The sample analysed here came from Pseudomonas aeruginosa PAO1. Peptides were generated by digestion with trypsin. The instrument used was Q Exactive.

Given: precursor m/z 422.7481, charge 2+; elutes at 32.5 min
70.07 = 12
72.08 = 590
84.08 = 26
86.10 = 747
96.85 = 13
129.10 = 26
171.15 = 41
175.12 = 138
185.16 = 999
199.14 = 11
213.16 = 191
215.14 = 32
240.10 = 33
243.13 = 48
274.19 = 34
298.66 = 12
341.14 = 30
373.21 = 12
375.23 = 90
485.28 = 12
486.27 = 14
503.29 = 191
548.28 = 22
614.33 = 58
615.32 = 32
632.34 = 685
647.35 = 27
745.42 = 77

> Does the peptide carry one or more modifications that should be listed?
No modification to report.

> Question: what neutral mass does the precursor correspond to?
Using (m/z − 1.00728) × 2, the mass is 843.482 Da.

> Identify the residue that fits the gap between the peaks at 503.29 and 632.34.
The step is 129.05; glutamate (E) has residue mass 129.04 and matches it.

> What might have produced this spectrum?
VIEQTVR
Probability correct: 99%

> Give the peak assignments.
- 72.08: V immonium
- 86.10: L/I immonium
- 175.12: y1
- 185.16: a2
- 213.16: b2
- 215.14: internal-IE-CO
- 243.13: internal-IE
- 274.19: y2
- 373.21: y6 2+
- 375.23: y3
- 485.28: y4-H2O
- 486.27: y4-NH3
- 503.29: y4
- 614.33: y5-H2O
- 615.32: y5-NH3
- 632.34: y5
- 745.42: y6